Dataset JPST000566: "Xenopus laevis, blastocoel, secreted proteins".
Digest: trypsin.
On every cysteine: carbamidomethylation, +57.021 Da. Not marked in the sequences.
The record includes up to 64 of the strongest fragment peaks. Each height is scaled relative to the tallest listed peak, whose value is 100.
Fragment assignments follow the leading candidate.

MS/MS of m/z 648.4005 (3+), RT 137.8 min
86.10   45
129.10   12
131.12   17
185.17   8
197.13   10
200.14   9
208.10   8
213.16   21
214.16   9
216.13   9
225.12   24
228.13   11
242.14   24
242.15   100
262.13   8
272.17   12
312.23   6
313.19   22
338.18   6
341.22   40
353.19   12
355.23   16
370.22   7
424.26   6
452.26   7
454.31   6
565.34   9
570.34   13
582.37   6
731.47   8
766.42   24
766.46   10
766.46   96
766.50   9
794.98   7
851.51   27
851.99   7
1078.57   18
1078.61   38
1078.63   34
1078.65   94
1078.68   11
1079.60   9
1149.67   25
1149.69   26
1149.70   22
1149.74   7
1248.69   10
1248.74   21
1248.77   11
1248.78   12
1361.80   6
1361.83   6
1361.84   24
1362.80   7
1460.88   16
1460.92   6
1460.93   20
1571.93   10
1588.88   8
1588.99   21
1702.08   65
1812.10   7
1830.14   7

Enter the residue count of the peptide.
Residue count: 18.

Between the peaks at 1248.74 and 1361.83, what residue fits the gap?
gap=113.09; residue=leucine or isoleucine (L/I); residue mass=113.08

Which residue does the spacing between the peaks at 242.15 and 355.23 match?
A difference of 113.08 is observed; it matches leucine or isoleucine (L/I), residue mass 113.08.

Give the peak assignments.
272.17 y2; 570.34 y5; 766.46 y7; 1078.63 y10; 1149.67 y11; 1248.74 y12; 1361.83 y13; 1460.88 y14; 1588.99 y15; 794.98 y15^2; 1702.08 y16; 851.51 y16^2; 1830.14 y17; 242.15 b2; 355.23 b3; 582.37 b5; 1571.93 y15-NH3; 1812.10 y17-H2O; 225.12 b2-NH3; 565.34 b5-NH3; 214.16 a2; 185.17 internal VI-CO; 197.13 internal PV; 200.14 internal QV-CO; 213.16 internal VI; 216.13 internal SK; 228.13 internal QV; 312.23 internal VIV; 313.19 internal PSK; 341.22 internal LQV; 454.31 internal LQVI; 86.10 imm(L/I); 851.99 y16^2 13C

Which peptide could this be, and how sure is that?
IQLQVIVAPSKPVAQVPR
Confidence: 99%
Lower-ranked matches: none